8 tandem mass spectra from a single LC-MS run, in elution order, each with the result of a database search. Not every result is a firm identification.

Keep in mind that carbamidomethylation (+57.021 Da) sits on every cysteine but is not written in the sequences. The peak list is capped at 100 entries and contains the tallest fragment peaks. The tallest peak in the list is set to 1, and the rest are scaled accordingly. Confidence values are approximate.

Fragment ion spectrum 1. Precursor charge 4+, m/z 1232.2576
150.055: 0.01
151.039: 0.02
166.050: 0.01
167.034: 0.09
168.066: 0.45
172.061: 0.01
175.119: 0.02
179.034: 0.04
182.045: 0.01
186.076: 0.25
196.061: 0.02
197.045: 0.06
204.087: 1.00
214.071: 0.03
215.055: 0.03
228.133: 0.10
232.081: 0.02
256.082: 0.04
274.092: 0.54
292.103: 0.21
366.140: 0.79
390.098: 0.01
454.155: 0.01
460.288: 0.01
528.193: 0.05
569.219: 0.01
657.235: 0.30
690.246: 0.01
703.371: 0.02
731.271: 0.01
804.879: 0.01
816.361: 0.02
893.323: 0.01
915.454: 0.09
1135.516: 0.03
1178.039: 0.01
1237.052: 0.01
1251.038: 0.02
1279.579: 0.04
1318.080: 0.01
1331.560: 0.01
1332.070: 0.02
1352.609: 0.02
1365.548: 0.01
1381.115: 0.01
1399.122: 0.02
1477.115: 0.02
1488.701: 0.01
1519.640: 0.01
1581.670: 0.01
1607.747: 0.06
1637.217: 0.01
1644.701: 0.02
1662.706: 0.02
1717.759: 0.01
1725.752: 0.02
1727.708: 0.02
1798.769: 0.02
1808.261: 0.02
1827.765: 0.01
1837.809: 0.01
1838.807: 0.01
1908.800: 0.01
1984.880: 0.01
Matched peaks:
  168.066 oxonium HexNAc-2H2O
  175.119 y(1)
  186.076 oxonium HexNAc-H2O
  204.087 oxonium HexNAc
  274.092 oxonium NeuAc-H2O
  292.103 oxonium NeuAc
  366.140 oxonium HexHexNAc
  460.288 y(4)
  528.193 oxonium Hex2HexNAc
  657.235 oxonium HexHexNAcNeuAc
  703.371 y(6)
  915.454 y(8)
  1178.039 Y0++
  1279.579 Y1++
  1352.609 Y1+Fuc++
  1381.115 Y2++
  1519.640 b(14)-H2O
  1662.706 y(15)-H2O
Rank 1: GLTFQQNASSM(+15.99)CVPDQDTAIR, glycosylated (about 2571 Da of glycan, composition uncertain) (confidence 0.90)
Measured neutral mass: 4925.001 Da

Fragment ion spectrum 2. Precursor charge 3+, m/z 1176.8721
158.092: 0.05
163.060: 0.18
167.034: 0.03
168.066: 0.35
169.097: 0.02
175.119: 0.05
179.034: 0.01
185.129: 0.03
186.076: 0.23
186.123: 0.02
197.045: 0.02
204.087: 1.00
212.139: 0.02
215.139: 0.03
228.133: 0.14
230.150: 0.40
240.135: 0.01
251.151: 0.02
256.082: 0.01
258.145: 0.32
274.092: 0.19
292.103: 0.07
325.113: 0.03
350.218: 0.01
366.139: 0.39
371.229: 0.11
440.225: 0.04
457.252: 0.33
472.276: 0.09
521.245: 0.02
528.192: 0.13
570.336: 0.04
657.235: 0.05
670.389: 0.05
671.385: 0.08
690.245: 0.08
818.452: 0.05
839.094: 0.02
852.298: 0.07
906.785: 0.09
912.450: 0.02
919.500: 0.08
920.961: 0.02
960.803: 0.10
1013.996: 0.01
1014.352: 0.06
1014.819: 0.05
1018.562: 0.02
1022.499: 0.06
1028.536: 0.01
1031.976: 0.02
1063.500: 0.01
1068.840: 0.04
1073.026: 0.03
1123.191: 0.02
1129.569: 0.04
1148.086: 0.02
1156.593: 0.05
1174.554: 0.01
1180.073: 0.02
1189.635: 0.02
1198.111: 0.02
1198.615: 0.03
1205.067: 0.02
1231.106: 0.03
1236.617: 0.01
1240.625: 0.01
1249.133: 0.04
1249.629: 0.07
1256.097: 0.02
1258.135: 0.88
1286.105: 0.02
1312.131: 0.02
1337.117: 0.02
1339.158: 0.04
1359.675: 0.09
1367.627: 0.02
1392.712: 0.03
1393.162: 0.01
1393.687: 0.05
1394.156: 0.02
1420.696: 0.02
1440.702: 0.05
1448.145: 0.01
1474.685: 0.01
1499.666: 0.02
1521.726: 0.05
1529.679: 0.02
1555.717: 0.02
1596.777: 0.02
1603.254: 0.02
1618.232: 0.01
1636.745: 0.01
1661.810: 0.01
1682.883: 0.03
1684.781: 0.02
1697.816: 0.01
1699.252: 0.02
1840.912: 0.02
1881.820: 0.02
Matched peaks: no ion series assigned
Rank 1: no peptide assigned
Measured neutral mass: 3527.594 Da

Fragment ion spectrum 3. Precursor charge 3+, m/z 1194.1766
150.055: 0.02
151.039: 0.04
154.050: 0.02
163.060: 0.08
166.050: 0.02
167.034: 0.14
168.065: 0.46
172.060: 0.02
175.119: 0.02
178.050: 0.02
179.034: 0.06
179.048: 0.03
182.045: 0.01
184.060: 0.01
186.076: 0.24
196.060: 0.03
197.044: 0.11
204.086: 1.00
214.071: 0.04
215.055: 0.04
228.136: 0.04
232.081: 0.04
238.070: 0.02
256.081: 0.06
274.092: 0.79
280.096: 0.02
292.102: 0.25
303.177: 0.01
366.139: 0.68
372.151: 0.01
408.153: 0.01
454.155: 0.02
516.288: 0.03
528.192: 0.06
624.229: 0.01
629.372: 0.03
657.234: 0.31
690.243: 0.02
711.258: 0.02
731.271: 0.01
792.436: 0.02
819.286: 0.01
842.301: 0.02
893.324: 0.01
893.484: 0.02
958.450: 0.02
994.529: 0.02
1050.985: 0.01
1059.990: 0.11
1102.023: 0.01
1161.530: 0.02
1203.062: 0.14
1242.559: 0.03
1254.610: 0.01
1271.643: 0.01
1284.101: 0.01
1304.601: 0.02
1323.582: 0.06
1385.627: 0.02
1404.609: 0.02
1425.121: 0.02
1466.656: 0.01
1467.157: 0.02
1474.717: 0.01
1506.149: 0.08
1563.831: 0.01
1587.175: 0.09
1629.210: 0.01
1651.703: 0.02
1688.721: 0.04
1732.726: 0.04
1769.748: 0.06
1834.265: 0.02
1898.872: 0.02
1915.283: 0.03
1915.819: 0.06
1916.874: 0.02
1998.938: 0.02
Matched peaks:
  168.065 oxonium HexNAc-2H2O
  175.119 y(1)
  186.076 oxonium HexNAc-H2O
  204.086 oxonium HexNAc
  228.136 internal LN
  303.177 y(2)
  366.139 oxonium HexHexNAc
  372.151 b(3)
  516.288 y(4)
  528.192 oxonium Hex2HexNAc
  629.372 y(5)
  792.436 y(6)
  893.484 y(7)
  958.450 Y0++
  994.529 y(8)
  1059.990 Y1++
  1161.530 Y2++
  1242.559 Y3++
  1254.610 y(10)-NH3
  1271.643 y(10)
  1323.582 Y4++
  1404.609 Y5++
Rank 1: QDQCIYNTTYLNVQR plus an N-glycan near 1664 Da; its composition is open, taking the precursor as the M+1 isotope peak (confidence 0.90)
Measured neutral mass: 3579.508 Da

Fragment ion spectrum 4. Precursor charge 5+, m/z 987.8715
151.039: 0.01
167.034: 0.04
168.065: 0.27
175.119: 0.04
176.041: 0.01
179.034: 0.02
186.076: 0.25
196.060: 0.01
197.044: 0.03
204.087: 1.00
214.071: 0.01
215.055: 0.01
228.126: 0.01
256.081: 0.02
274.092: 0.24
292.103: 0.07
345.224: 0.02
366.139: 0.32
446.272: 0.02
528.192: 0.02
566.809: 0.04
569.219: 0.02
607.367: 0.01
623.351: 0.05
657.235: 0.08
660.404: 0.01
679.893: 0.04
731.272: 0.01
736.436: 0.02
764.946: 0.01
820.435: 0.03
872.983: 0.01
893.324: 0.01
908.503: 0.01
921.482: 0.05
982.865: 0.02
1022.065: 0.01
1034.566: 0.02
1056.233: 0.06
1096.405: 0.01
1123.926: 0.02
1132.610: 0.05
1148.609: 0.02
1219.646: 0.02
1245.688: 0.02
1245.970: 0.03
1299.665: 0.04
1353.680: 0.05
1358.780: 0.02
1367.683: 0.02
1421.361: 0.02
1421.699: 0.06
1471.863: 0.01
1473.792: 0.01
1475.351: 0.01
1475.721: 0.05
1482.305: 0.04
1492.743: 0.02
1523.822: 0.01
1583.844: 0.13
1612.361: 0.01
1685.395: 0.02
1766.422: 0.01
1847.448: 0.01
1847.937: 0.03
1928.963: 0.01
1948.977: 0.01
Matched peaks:
  168.065 oxonium HexNAc-2H2O
  175.119 y(1)
  186.076 oxonium HexNAc-H2O
  204.087 oxonium HexNAc
  345.224 y(3)
  366.139 oxonium HexHexNAc
  446.272 y(4)
  528.192 oxonium Hex2HexNAc
  566.809 b(10)++
  607.367 b(5)
  623.351 b(11)++
  660.404 y(6)
  679.893 b(12)++
  736.436 b(13)++
  764.946 b(14)++
  820.435 y(7)
  872.983 b(16)++
  908.503 b(17)++
  921.482 y(8)
  1022.065 b(19)++
  1034.566 y(9)
  1056.233 Y1+++
  1123.926 Y2+++
  1132.610 b(10)
  1148.609 y(10)
  1219.646 y(11)
  1245.688 b(11)
  1358.780 b(12)
  1471.863 b(13)
  1475.721 y(14)-NH3
  1482.305 Y0++
  1492.743 y(14)
  1583.844 Y1++
  1685.395 Y2++
  1766.422 Y3++
  1847.448 Y4++
  1847.937 Y4++ 13C
Rank 1: LSLHRPALEDLLLGSEANLTCTLTGLR with an N-glycan of about 1972 Da, composition not settled (confidence 0.90)
Measured neutral mass: 4934.321 Da

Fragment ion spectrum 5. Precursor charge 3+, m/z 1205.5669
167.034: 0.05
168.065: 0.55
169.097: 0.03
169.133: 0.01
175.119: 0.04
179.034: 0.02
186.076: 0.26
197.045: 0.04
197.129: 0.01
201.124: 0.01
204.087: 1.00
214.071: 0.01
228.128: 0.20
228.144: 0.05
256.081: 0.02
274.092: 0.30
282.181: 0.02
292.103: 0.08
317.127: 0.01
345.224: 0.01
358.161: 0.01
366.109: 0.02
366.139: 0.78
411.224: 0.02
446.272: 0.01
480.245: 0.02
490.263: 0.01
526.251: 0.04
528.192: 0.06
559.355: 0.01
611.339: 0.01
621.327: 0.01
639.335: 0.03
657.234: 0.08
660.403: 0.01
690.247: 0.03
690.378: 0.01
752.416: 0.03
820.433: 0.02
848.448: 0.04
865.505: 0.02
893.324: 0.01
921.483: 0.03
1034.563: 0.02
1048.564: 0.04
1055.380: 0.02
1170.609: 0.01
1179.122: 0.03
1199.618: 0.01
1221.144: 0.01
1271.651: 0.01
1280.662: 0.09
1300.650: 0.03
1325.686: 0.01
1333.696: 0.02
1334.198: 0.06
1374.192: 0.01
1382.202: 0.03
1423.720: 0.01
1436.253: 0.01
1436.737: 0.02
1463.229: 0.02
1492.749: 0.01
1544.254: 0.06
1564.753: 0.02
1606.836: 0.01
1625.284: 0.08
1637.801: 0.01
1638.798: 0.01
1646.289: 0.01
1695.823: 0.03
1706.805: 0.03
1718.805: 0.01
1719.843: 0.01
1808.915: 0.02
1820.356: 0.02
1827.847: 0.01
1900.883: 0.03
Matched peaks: no ion series assigned
Rank 1: unassigned
Measured neutral mass: 3613.679 Da

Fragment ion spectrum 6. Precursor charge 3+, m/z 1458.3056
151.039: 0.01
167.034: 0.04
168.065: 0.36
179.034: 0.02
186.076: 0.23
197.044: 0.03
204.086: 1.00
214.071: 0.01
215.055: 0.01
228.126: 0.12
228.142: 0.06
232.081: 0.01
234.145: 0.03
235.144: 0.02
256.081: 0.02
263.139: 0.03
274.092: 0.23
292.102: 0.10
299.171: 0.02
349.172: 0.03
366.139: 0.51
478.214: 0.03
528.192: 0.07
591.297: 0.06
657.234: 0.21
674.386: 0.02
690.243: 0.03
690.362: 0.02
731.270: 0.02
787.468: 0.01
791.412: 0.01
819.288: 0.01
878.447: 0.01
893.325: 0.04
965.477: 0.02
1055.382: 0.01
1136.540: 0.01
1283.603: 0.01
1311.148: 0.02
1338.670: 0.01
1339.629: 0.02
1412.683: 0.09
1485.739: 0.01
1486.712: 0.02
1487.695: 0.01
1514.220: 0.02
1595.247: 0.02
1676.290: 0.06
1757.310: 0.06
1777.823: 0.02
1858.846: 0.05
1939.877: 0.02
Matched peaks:
  168.065 oxonium HexNAc-2H2O
  186.076 oxonium HexNAc-H2O
  204.086 oxonium HexNAc
  234.145 y(2)
  235.144 a(2)
  263.139 b(2)
  274.092 oxonium NeuAc-H2O
  292.102 oxonium NeuAc
  299.171 internal LQG
  349.172 y(3)
  366.139 oxonium HexHexNAc
  478.214 y(4)
  528.192 oxonium Hex2HexNAc
  591.297 y(5)
  657.234 oxonium HexHexNAcNeuAc
  674.386 b(6)
  690.362 y(6)
  787.468 b(7)
  791.412 y(7)
  878.447 y(8)
  965.477 y(9)
  1136.540 y(11)
  1283.603 y(12)
  1311.148 Y0++
  1338.670 b(11)
  1412.683 Y1++
  1485.739 b(12)
  1514.220 Y2++
  1595.247 Y3++
  1676.290 Y4++
  1757.310 Y5++
Rank 1: VYLQGLIDCYLFGN(+1751.62)SSTVLEDSK (confidence 0.90)
Intensity explained: 85%; Backbone bonds with an ion: 13 of 22; Measured neutral mass: 4371.895 Da

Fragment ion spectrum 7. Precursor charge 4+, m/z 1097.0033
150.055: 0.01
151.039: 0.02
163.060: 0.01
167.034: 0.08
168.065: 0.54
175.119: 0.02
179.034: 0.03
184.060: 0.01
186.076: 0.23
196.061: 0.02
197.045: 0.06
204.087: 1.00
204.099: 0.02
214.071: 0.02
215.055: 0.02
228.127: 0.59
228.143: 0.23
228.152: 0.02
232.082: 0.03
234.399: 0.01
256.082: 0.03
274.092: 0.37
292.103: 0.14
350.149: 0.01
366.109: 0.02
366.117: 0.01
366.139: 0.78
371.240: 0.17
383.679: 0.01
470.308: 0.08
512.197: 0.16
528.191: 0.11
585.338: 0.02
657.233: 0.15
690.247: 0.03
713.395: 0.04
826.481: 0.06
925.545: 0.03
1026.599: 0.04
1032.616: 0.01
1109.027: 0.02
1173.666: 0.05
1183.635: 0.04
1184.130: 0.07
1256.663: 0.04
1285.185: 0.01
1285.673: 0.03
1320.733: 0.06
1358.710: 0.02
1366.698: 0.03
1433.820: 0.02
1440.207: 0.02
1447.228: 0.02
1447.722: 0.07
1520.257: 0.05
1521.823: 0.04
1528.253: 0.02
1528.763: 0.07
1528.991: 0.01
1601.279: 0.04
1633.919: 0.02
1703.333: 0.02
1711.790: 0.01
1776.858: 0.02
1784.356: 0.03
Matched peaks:
  168.065 oxonium HexNAc-2H2O
  175.119 y(1)
  186.076 oxonium HexNAc-H2O
  204.087 oxonium HexNAc
  274.092 oxonium NeuAc-H2O
  292.103 oxonium NeuAc
  366.139 oxonium HexHexNAc
  371.240 y(3)
  470.308 y(4)
  512.197 oxonium HexHexNAcFuc
  528.191 oxonium Hex2HexNAc
  585.338 y(5)
  657.233 oxonium HexHexNAcNeuAc
  713.395 y(6)
  826.481 y(7)
  925.545 y(8)
  1026.599 y(9)
  1173.666 y(10)
  1183.635 Y1++
  1184.130 Y1++ 13C
  1256.663 Y1+Fuc++
  1285.185 Y2++
  1320.733 y(11)
  1433.820 y(12)
  1447.228 Y4++
  1447.722 Y4++ 13C
  1528.253 Y5++
  1528.763 Y5++ 13C
  1633.919 y(14)
Rank 1: VSN(+2221.79)QTLSLFFTVLQDVPVR (confidence 0.90)
Intensity explained: 73%; Backbone bonds with an ion: 12 of 18; Measured neutral mass: 4383.984 Da

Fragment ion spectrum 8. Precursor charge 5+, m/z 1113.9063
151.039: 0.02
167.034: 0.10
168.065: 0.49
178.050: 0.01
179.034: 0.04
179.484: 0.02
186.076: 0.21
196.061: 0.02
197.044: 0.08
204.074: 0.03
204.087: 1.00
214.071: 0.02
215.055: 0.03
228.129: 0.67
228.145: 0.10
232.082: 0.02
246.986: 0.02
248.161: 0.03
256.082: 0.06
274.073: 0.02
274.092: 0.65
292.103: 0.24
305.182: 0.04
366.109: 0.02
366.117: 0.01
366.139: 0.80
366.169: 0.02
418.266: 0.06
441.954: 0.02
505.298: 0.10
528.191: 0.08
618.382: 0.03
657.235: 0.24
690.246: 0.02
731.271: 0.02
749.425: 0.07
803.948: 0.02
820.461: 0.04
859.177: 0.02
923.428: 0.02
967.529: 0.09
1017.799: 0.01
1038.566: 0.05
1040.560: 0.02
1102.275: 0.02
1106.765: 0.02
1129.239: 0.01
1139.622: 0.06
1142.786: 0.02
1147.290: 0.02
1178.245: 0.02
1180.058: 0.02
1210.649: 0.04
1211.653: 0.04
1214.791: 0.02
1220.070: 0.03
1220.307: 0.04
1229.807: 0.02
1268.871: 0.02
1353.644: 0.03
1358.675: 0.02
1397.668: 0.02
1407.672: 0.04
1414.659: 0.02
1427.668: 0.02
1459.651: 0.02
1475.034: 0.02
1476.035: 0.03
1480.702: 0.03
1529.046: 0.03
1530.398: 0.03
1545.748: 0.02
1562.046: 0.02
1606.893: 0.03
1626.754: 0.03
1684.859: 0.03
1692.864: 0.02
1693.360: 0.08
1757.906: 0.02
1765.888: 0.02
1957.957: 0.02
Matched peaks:
  168.065 oxonium HexNAc-2H2O
  186.076 oxonium HexNAc-H2O
  204.087 oxonium HexNAc
  248.161 y(2)
  274.092 oxonium NeuAc-H2O
  292.103 oxonium NeuAc
  305.182 y(3)
  366.139 oxonium HexHexNAc
  418.266 y(4)
  505.298 y(5)
  528.191 oxonium Hex2HexNAc
  618.382 y(6)
  657.235 oxonium HexHexNAcNeuAc
  749.425 y(7)
  803.948 y(16)++
  820.461 y(8)
  967.529 y(9)
  1038.566 y(10)
  1139.622 y(11)
  1210.649 y(12)
  1211.653 y(12) 13C
  1606.893 y(16)
  1692.864 Y1++
  1765.888 Y1+Fuc++
Rank 1: QLAHQSN(+2383.84)STNIFFSPVSIATAFAMLSLGTK (confidence 0.90)
Intensity explained: 67%; Backbone bonds with an ion: 12 of 29; Measured neutral mass: 5564.495 Da

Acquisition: Tissue samples come in paired C and N pieces from nine donors (G2–G10), possibly cancer and adjacent normal tissue. Plasma and RB samples were processed in triplicate with additional pretreatment variants (SMSC, RPR). Sample conditions: material: serum. Proteolytic enzyme: trypsin. Fragmentation used: HCD.